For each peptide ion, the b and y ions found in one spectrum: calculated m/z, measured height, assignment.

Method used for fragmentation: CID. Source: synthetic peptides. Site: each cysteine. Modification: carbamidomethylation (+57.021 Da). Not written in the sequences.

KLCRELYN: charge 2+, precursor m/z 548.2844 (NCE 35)
242.186 Th / 287 (b2)
296.124 Th / 1042 (y2)
344.184 Th / 122 (b5^2)
347.680 Th / 124 (y5^2)
400.726 Th / 1115 (b6^2)
402.217 Th / 354 (b3)
409.208 Th / 370 (y3)
482.258 Th / 9999 (b7^2)
484.237 Th / 681 (y7^2)
538.251 Th / 264 (y4)
558.318 Th / 273 (b4)
687.361 Th / 888 (b5)
694.352 Th / 547 (y5)
800.445 Th / 2036 (b6)
854.383 Th / 3144 (y6)
963.508 Th / 1393 (b7)
967.467 Th / 3257 (y7)

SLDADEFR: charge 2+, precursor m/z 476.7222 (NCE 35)
175.119 Th / 87 (y1)
201.123 Th / 1981 (b2)
316.150 Th / 1060 (b3)
322.187 Th / 374 (y2)
376.664 Th / 165 (y6^2)
387.187 Th / 519 (b4)
433.206 Th / 198 (y7^2)
451.230 Th / 385 (y3)
502.214 Th / 195 (b5)
566.257 Th / 1435 (y4)
631.257 Th / 214 (b6)
637.294 Th / 1456 (y5)
752.321 Th / 9999 (y6)
778.325 Th / 109 (b7)
865.405 Th / 23 (y7)

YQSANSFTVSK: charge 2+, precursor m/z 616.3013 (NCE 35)
234.145 Th / 565 (y2)
292.129 Th / 4511 (b2)
333.213 Th / 305 (y3)
334.684 Th / 44 (y6^2)
379.161 Th / 472 (b3)
391.706 Th / 10 (y7^2)
427.224 Th / 7 (y8^2)
434.261 Th / 638 (y4)
450.198 Th / 134 (b4)
564.241 Th / 197 (b5)
581.329 Th / 508 (y5)
651.273 Th / 99 (b6)
668.361 Th / 702 (y6)
782.404 Th / 1420 (y7)
798.342 Th / 114 (b7)
853.441 Th / 1759 (y8)
899.389 Th / 83 (b8)
940.473 Th / 9999 (y9)
998.458 Th / 312 (b9)
1068.532 Th / 174 (y10)
1085.490 Th / 88 (b10)

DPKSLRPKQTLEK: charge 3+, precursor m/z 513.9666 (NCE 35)
147.113 Th / 116 (y1)
171.095 Th / 32 (b3^2)
195.123 Th / 115 (y3^2)
213.087 Th / 102 (b2)
271.153 Th / 58 (b5^2)
276.155 Th / 127 (y2)
309.676 Th / 19 (y5^2)
341.182 Th / 171 (b3)
349.203 Th / 151 (b6^2)
373.724 Th / 31 (y6^2)
389.239 Th / 96 (y3)
397.730 Th / 48 (b7^2)
422.250 Th / 74 (y7^2)
428.214 Th / 203 (b4)
461.777 Th / 334 (b8^2)
500.301 Th / 704 (y8^2)
525.806 Th / 133 (b9^2)
541.298 Th / 103 (b5)
556.843 Th / 1261 (y9^2)
576.330 Th / 346 (b10^2)
600.359 Th / 9999 (y10^2)
632.872 Th / 475 (b11^2)
664.406 Th / 2061 (y11^2)
697.394 Th / 1693 (b12^2)
697.399 Th / 1693 (b6)
712.933 Th / 488 (y12^2)
794.452 Th / 20 (b7)
843.493 Th / 239 (y7)
922.547 Th / 16 (b8)